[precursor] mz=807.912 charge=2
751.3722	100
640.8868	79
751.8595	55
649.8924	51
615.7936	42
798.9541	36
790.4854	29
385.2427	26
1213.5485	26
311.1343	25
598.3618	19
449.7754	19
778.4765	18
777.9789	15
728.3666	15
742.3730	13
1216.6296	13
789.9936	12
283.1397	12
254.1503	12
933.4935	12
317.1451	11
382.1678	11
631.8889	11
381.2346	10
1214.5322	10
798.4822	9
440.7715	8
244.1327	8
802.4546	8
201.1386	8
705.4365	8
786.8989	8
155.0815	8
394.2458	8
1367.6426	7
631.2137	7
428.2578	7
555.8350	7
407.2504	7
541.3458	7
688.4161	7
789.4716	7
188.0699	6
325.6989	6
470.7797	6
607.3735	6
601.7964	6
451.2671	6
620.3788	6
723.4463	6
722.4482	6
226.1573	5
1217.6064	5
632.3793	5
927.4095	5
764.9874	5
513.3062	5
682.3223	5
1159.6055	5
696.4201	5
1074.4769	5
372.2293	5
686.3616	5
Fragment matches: y(4) 385.2427; y(5) +R 541.3458; y(6) +F 688.4161; y(7) +N 802.4546; y(8) +M 933.4935; b(4) 311.1343; b(5) +A 382.1678; b(8) +GSR 682.3223; b(10) +MN 927.4095; b(11) +F 1074.4769; b(12)^2 +R 615.7936; b(15)^2 +PGV 742.3730; y(10)-NH3 1159.6055; y(11)-NH3 1216.6296; b(12)-NH3 1213.5485; b(14)-NH3 1367.6426; a(2) 155.0815; a(4) 283.1397; int. PGV 254.1503; b(12)-NH3 M+1 1214.5322
Putative peptide: (-17.03)-QAGAAGSRMNFRPGVL [99%]
Modifications: cyclisation to pyroglutamate on the N-terminus | Elemental formula: C69H111N23O20S | Explained intensity: 28% | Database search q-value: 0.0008 | Protein match: Inter-alpha-trypsin inhibitor heavy chain H4 (ITIH4, Q14624) | Protein positions: 650-665 | Neutral mass: 1613.809 Da

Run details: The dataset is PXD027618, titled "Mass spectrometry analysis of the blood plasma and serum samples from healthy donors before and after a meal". Organism: Homo sapiens. Conditions of this sample: material: blood serum; clinical group: healthy; extract: endogenous peptides (below 10 kDa ultrafiltrate, C18 desalted). A protease was not used on the sample before the peptides were measured. Recorded on Q Exactive HF.